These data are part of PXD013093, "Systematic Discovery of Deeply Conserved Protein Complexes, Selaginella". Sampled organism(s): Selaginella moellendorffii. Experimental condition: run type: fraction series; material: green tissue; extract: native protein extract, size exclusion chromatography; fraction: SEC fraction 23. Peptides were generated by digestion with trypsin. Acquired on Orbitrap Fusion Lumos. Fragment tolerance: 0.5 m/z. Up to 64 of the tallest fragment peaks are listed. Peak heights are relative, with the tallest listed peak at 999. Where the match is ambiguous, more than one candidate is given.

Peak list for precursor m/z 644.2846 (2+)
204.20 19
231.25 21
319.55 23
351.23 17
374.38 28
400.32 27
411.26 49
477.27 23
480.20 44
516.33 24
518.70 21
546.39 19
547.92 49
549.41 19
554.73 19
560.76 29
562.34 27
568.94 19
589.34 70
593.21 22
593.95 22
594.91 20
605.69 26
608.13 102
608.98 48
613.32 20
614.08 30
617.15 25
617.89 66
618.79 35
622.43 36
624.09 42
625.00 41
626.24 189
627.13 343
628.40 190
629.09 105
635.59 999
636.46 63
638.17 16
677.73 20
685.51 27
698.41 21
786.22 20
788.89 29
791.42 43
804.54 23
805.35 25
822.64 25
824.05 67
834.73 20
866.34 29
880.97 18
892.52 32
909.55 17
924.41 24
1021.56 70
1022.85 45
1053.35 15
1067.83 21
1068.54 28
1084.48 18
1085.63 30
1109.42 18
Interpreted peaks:
204.20  y2
635.59  p-H2O 2+
685.51  b6
791.42  y7
804.54  b7-H2O
892.52  y8
1021.56  y9
1084.48  b9
Best candidate: EHETTSHFDGK
Estimated confidence: secure, 98%
PTMs: none
Molecular formula: C54H78N16O21
Monoisotopic mass: 1286.5527 Da
Explained intensity: 34%
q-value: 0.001
Order not fixed by the main ion series: E1-H2, T5-S6, H7-D9, G10-K11